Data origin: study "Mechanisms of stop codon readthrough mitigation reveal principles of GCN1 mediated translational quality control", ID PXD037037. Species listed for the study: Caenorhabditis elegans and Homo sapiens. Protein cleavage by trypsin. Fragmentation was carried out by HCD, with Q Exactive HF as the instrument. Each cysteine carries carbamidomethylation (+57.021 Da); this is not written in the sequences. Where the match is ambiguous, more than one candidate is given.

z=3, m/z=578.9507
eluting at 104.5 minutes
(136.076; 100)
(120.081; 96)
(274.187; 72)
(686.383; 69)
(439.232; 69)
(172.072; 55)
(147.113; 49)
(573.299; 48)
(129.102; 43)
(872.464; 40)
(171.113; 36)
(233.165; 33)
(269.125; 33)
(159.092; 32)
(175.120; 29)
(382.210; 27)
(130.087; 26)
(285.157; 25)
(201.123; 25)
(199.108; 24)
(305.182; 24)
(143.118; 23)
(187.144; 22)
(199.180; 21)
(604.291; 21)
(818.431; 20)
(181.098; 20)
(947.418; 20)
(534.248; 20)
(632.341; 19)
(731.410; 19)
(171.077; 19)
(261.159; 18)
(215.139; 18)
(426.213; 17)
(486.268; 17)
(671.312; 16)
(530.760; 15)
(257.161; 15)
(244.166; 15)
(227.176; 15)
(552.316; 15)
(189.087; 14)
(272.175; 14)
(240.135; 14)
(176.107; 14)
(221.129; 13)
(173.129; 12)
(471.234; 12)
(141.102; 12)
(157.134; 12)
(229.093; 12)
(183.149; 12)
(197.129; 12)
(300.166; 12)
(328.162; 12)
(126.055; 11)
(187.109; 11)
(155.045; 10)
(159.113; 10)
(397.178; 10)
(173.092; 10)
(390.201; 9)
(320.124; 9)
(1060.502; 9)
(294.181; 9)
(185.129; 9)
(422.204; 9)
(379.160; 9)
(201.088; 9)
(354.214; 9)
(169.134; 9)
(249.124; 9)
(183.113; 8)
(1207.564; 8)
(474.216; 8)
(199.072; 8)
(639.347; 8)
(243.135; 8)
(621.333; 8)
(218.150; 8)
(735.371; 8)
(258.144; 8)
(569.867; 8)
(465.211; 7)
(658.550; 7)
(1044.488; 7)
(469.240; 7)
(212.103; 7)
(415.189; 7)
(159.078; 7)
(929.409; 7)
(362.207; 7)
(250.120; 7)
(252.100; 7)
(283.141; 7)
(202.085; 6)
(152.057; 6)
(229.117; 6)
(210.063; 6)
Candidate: ESPTLFIEFHGSNEK (prob. 99%)
Modified residues: none; Formula: C78H115N19O26; Calculated monoisotopic mass: 1733.8261 Da; Bond coverage: 8 of 14; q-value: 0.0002; Protein's organism: Caenorhabditis elegans; Measured neutral mass: 1733.830 Da
Assigned peaks: 120.081 imm(F), 129.102 y1-18, 130.087 y1-17, 147.113 y1, 189.087 a2, 199.072 b2-18, 258.144 y2-18, 390.201 y3, 397.178 b4-18, 415.189 b4, 465.211 y8-18^2, 474.216 y8^2, 530.760 y9^2, 534.248 y5, 604.291 y10^2, 671.312 y6, 929.409 y8-18, 947.418 y8, 1060.502 y9, 1207.564 y10